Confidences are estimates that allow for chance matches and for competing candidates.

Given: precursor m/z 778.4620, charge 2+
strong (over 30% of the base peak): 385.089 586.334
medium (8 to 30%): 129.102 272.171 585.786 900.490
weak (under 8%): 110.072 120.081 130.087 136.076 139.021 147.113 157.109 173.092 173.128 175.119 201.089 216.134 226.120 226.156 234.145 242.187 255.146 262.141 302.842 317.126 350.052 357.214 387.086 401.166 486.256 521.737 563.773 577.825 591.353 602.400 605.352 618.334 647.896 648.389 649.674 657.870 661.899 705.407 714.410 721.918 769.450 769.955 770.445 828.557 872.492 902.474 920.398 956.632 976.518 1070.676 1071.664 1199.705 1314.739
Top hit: LKDENGALIRVISK - high
Calculated monoisotopic mass: 1554.9093 Da
Precursor mass error: +0.1 ppm
Bond coverage: 10 of 13
Order taken from the database: G6-A7, R10-V11
Ion assignments:
129.102	y1-H2O
1314.739	y12
721.918	y13²⁺
1070.676	y10
769.955	p-NH3²⁺
956.632	y9
657.870	y12²⁺
234.145	y2
661.899	b12²⁺
602.400	y5
242.187	b2
147.113	y1
769.450	p-H2O²⁺
705.407	b13²⁺
828.557	y7
1199.705	y11
357.214	b3
605.352	b11²⁺
591.353	y11-H2O²⁺
130.087	y1-NH3
486.256	b4
216.134	y2-H2O

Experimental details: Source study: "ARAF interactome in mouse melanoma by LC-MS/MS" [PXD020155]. The sample was sourced from Mus musculus. The sample: strain: NRAS-mutated mouse melanoma cells; material: cultured melanoma cells; medium: HAM F-12 with 10% fetal bovine serum; extract: anti-ARAF immunoprecipitation, on-bead tryptic digest. The protein sample was treated with trypsin for digestion. The instrument in this experiment was Q Exactive HF-X; ions were fragmented by HCD.